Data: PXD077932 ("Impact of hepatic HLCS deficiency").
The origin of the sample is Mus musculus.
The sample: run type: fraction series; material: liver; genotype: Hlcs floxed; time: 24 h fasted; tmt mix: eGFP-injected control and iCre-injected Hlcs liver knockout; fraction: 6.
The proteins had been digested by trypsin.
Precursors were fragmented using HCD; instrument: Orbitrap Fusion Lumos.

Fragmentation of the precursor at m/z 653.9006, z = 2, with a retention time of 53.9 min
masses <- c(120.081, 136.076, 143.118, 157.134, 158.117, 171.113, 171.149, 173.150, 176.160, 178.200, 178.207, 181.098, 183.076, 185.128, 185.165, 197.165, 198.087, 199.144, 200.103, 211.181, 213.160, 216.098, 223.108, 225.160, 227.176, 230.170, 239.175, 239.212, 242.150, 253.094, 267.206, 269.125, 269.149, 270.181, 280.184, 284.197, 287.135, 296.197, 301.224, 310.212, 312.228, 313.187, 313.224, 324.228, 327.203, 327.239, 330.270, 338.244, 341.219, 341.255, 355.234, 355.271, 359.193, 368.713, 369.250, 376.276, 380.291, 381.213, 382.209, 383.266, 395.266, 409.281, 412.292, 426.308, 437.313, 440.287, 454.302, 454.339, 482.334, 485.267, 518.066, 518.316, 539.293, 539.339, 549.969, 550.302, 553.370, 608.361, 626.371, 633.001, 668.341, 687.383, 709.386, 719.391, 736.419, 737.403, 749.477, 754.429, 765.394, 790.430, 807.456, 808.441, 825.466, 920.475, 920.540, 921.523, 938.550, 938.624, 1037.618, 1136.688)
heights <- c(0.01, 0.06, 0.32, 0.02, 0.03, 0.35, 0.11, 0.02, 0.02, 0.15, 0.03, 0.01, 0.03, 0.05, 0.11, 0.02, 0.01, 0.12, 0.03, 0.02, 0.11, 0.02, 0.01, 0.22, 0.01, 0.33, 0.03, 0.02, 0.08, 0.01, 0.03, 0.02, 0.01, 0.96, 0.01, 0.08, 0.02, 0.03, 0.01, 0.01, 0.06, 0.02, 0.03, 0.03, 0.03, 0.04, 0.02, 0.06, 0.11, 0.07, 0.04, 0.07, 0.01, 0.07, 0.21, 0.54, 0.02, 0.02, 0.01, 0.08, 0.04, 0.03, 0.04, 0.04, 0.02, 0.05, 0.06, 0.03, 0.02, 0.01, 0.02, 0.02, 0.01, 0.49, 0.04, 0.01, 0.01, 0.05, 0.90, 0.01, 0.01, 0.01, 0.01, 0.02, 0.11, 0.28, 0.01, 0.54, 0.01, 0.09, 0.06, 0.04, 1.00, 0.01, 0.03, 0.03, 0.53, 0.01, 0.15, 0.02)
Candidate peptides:
- GIVVLAQSYK[+229.1629] [99%]
Modified residues: a TMT 6/10/11-plex tag on K10 | Formula: C58[13C]4H104N13[15N]O16 | Monoisotopic mass: 1305.7859 Da | Mass error: +0.6 ppm | Matched intensity: 80% | Protein: Aldo-keto reductase family 1, member C19 (Akr1c19, G3X9Y6) | Protein's organism: Mus musculus
Explained peaks: imm. Y = 136.08, a(2) = 143.12, int LA-CO = 157.13, b(2) = 171.11, int VV-CO = 171.15, int LA = 185.13, int IV-CO = 185.17, int QS-H2O = 198.09, int VV = 199.14, int AQ = 200.10, int IV = 213.16, int QS = 216.10, intact tag = 230.17, int AQS-H2O = 269.13, b(3) = 270.18, int VLA = 284.20, int AQS = 287.14, int IVV = 312.23, int LAQ = 313.19, a(4) = 341.26, b(4) = 369.25, y(1) = 376.28, int VVLA = 383.27, a(5) = 454.34, b(5) = 482.33, y(2) = 539.34, b(6) = 553.37, y(3)-H2O = 608.36, y(3) = 626.37, y(4)-H2O = 736.42, y(4)-NH3 = 737.40, y(4) = 754.43, y(5)-H2O = 807.46, y(5)-NH3 = 808.44, y(5) = 825.47, y(6)-H2O = 920.54, y(6)-NH3 = 921.52, y(6) = 938.55, y(7) = 1037.62, y(8) = 1136.69